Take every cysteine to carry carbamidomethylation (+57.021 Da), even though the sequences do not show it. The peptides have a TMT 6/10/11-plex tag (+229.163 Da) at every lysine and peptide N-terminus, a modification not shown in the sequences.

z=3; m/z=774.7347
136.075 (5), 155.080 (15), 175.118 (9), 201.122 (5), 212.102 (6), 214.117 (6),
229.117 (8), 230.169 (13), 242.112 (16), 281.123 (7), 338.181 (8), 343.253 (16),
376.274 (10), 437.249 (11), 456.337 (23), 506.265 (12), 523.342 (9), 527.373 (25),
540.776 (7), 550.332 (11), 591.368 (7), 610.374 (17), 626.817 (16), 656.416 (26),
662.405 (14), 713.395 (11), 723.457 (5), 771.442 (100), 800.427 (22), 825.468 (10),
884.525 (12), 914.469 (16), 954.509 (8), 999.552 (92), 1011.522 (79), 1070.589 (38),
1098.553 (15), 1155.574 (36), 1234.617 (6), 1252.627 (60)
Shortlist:
1. TLFAYEGTNEDELSFK (prob. 99%)
Calculated mass: 2321.1833 Da
Precursor mass error: -0.4 ppm
Intensity explained: 22%
Bond coverage: 9 of 15
Protein match: CD2 associated protein (CD2AP, A0ABI7XTI8)
Location: 347-362
Species: Felis catus
Residues whose order the peaks leave open: T1-F3, T8-E12
Peak identities: {"imm Y": 136.08, "tag ion": 230.17, "y1": 376.27, "y2": 523.34, "b3": 591.37, "y3": 610.37, "b4": 662.41, "y4": 723.46, "b5": 825.47, "b6": 954.51, "b7": 1011.52}
Probably mixed in: LLAEDLDAPGSPNSYIVYR (3+, m/z 774.74): y1 175.12, y2 338.18, y3 437.25, b2 456.34, b3 527.37, y4 550.33, b4 656.42, y5 713.40, b5 771.44, y6 800.43, b6 884.53, y7 914.47, b7 999.55, b8 1070.59, y9 1098.55, y10 1155.57, y11 1252.63

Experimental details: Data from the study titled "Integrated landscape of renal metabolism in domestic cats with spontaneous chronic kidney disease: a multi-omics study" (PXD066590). organism=Felis catus. Recorded for this sample: material: kidney cortex. Proteins were digested with trypsin. Measured on Orbitrap Fusion Lumos.